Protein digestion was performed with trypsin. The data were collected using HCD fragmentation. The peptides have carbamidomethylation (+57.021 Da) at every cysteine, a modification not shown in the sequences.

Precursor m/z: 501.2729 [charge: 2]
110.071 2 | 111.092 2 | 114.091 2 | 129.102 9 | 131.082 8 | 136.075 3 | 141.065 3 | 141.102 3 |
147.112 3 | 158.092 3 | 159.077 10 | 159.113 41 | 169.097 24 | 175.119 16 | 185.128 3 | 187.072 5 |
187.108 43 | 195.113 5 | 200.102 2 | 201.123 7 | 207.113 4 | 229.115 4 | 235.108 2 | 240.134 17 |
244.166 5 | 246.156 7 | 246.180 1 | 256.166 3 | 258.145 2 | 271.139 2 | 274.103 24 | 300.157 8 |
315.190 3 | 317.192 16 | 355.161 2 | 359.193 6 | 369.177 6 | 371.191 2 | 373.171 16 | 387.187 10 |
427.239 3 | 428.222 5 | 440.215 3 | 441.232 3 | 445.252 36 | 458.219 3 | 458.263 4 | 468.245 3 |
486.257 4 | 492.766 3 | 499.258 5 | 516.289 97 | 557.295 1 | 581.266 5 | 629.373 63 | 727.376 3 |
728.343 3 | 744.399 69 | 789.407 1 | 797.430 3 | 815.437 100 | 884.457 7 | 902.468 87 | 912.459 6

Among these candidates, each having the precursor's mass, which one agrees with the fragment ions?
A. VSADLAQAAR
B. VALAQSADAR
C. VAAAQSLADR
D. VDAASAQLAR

Option A. Number of matched b and y ions: 15 for A, 3 for B, 2 for C and 3 for D.

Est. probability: 99%
Identified fragments:
175.119: y1
246.156: y2
317.192: y3
445.252: y4
516.289: y5
629.373: y6
315.190: y6²⁺
744.399: y7
815.437: y8
902.468: y9
187.108: b2
258.145: b3
373.171: b4
486.257: b5
557.295: b6
158.092: y1-NH3
427.239: y4-H2O
428.222: y4-NH3
499.258: y5-NH3
727.376: y7-NH3
797.430: y8-H2O
884.457: y9-H2O
169.097: b2-H2O
240.134: b3-H2O
355.161: b4-H2O
468.245: b5-H2O
159.113: a2
458.263: a5
131.082: int(SA-CO)
141.065: int(SA-H2O)
159.077: int(SA)
185.128: int(LA)
187.072: int(AD)
200.102: int(AQ)
271.139: int(AQA)
274.103: int(SAD)
300.157: int(ADL)
371.191: int(ADLA)
387.187: int(SADL)